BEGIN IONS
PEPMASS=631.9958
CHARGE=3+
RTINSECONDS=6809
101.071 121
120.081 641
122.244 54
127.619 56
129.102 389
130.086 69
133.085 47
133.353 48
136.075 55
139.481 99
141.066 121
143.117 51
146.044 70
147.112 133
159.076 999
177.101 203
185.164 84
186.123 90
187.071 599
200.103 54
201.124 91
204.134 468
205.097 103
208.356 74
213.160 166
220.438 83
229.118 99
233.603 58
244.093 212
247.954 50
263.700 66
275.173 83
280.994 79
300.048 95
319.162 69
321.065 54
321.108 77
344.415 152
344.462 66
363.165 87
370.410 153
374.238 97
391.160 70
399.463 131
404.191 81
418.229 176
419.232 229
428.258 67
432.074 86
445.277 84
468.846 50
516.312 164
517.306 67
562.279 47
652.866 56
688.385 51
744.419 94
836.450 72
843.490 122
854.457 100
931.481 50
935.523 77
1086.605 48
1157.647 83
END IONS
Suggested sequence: DAGFQAFADKVLDAAVAGK [0.99]
Mods: none
Theoretical neutral mass: 1892.9632 Da
Error: +1.2 ppm
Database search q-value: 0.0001
Observed mass: 1892.966 Da
What each peak is:
101.07,Q immonium
120.08,F immonium
129.10,y1-H2O
130.09,y1-NH3
147.11,y1
159.08,a2
177.10,internal-GF-CO
185.16,internal-VL-CO
186.12,y2-H2O
187.07,b2
200.10,internal-QA
201.12,internal-LD-CO
204.13,y2
205.10,internal-GF
213.16,internal-VL
229.12,internal-LD
244.09,b3
275.17,y3
363.17,a4
374.24,y4
391.16,b4
404.19,internal-AGFQ
445.28,y5
516.31,y6
652.87,y13^2
688.39,y14^2
744.42,y8
843.49,y9
854.46,y17^2
1086.61,y11
1157.65,y12

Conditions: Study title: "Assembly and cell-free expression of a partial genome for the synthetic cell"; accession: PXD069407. The enzyme used for digestion was trypsin. Run on Q Exactive.